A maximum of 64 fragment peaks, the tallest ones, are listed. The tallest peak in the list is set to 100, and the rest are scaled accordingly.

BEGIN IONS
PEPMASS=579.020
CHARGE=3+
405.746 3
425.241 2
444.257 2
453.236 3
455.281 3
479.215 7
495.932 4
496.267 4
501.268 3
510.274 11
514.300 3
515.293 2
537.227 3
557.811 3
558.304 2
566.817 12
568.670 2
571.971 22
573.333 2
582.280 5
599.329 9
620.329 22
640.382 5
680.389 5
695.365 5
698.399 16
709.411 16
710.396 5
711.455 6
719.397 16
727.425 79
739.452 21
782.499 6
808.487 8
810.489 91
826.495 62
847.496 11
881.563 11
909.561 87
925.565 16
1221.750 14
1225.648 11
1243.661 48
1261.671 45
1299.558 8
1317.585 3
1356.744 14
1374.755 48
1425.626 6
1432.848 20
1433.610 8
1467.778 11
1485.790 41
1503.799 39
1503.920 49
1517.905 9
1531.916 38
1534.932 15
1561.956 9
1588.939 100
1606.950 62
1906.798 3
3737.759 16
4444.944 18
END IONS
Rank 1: SISRPVVAVVGRPNVGK
Certainty: near certain
Backbone bonds with an ion: 11 of 16
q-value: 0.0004
Observed mass: 1734.038 Da
Explained peaks: b16 at 1588.939, b8 at 810.489, b9 at 909.561, y7 at 727.425, y8 at 826.495, a15 at 1503.920, b15 at 1531.916, b7 at 739.452, b14 at 1432.848, y9 at 925.565, y15 at 1534.932, b12 at 1221.750, a9 at 881.563, y15-NH3 at 1517.905, a7 at 711.455, a8 at 782.499, y7-NH3 at 710.396, b6 at 640.382, y5 at 514.300, b9++ at 455.281, b8++ at 405.746, b4 at 444.257

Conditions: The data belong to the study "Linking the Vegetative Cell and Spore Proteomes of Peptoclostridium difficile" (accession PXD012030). Sample species: Clostridioides difficile 630. Cleaved with trypsin.